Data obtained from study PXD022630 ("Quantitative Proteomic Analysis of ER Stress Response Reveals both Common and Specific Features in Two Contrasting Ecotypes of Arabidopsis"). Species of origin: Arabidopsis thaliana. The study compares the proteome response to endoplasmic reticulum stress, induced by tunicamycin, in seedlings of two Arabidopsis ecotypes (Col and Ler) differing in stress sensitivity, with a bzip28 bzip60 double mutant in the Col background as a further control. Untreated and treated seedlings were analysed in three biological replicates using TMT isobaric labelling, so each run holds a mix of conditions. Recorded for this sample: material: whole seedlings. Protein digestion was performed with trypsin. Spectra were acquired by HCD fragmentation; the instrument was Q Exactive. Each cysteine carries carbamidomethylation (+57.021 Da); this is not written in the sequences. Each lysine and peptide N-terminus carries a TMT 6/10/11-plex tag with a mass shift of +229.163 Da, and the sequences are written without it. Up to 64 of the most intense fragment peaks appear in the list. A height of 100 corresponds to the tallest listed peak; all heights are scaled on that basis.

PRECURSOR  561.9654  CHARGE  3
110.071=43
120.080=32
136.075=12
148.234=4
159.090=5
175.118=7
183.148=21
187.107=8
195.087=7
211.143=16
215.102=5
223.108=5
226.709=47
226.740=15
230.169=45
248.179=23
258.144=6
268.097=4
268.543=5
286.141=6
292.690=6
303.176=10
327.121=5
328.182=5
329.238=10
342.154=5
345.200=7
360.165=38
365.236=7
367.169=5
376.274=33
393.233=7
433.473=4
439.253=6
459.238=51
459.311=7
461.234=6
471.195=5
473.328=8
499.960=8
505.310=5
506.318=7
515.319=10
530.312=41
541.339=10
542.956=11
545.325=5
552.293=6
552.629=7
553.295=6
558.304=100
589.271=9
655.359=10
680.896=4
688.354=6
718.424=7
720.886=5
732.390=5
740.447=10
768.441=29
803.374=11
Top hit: DNVPLIDVTQHGF
How sure: 0.99
Elemental formula: C73[13C]4H119N18[15N]O23
Mass error: -5.2 ppm
Intensity explained: 60%
Neutral mass: 1682.874 Da
Termini: one end was not made by the enzyme
Peak labels: b_3 (558.304), b_2 (459.238), cleaved tag (230.169), immonium H (110.071), a_3 (530.312), y_3 (360.165), immonium F (120.080), b_5 (768.441), PL-CO internal (183.148), PL internal (211.143), y_7 (803.374), b_4 (655.359), a_5 (740.447), y_5 (589.271), DV-CO internal (187.107), b_1 (345.200), HG internal (195.087), PLID internal (439.253), y_4-NH3 (471.195), TQH internal (367.169), IDV internal (328.182), y_2 (223.108), y_3-H2O (342.154), DV internal (215.102)